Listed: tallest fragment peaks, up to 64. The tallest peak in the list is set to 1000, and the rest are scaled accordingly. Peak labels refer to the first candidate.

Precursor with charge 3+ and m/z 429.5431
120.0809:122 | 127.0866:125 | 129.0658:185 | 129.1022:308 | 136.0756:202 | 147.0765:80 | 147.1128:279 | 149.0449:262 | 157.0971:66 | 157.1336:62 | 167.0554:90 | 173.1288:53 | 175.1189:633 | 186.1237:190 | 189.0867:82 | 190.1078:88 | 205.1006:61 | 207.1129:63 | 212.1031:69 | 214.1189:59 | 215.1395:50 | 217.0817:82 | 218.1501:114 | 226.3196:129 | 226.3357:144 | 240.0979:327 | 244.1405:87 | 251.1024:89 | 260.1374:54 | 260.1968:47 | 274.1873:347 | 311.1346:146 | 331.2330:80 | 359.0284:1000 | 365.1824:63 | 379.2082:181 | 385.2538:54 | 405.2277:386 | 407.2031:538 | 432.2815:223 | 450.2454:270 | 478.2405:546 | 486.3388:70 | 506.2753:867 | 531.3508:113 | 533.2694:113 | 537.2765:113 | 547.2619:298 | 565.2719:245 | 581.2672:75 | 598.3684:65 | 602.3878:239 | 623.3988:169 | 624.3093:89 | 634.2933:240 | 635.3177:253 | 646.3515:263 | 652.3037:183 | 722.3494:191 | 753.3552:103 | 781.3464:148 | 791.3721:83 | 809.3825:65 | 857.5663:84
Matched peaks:
y4+: 506.2753
y1+: 175.1189
b4+: 478.2405
b3+: 407.2031
y3+: 405.2277
y2+: 274.1873
b5-H2O+: 547.2619
a4+: 450.2454
y5+: 635.3177
b5+: 565.2719
b6-H2O+: 634.2933
imm. Y: 136.0756
y6+: 722.3494
b6+: 652.3037
a3+: 379.2082
b7+: 781.3464
a5+: 537.2765
a7+: 753.3552
internal-SY: 251.1024
a6+: 624.3093
b2+: 244.1405
y7-H2O+: 791.3721
internal-SE: 217.0817
internal-SE-CO: 189.0867
y7+: 809.3825
Rank 1: RSYASSETMVR (99%)
Mods: none
Molecular formula: C52H87N17O19S
Calculated mass: 1285.6085 Da
Error: -0.8 ppm
Bond coverage: 9 of 10
Source protein: Glial fibrillary acidic protein (Gfap, P47819)
Protein positions: 11-21
Protein's organism: Rattus norvegicus
Precursor neutral mass: 1285.607 Da
Order not fixed by the main ion series: R1-S2

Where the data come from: Sampled organism(s): Rattus norvegicus. Sample details: strain: Brown Norway; material: visual cortex; treatment: orchiectomy. Proteolysis: trypsin. Instrument used: Orbitrap Exploris 480.